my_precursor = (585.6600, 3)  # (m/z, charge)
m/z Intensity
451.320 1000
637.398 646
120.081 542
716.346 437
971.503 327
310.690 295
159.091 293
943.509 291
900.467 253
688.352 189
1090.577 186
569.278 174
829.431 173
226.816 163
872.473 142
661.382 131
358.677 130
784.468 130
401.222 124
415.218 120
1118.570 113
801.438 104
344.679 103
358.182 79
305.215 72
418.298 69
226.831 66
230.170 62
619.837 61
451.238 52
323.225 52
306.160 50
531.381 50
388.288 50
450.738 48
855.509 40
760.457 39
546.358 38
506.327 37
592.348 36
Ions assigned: 451.32 y1 +K[TMTpro] | 637.40 y2 +W | 784.47 y3 +F | 855.51 y4 +A | 358.18 b3 +NSR | 569.28 b5 +PN | 716.35 b6 +F | 358.68 b6(2+) | 829.43 b7 +L | 415.22 b7(2+) | 900.47 b8 +A | 450.74 b8(2+) | 971.50 b9 +A | 1118.57 b10 +F | 310.69 y2-17(2+) | 688.35 a6 | 801.44 a7 | 872.47 a8 | 943.51 a9 | 1090.58 a10 | 120.08 immonium F | 159.09 immonium W | 305.22 intact tag | 451.24 b8(2+) isotope
ID: NSRPNFLAAFWK[TMTpro]
Assignment confidence: 0.99
PTMs: a TMTpro tag on K12
Precursor mass error: -0.4 ppm

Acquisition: Proteolysis: trypsin. What were the spectra measured on? Orbitrap Fusion Lumos.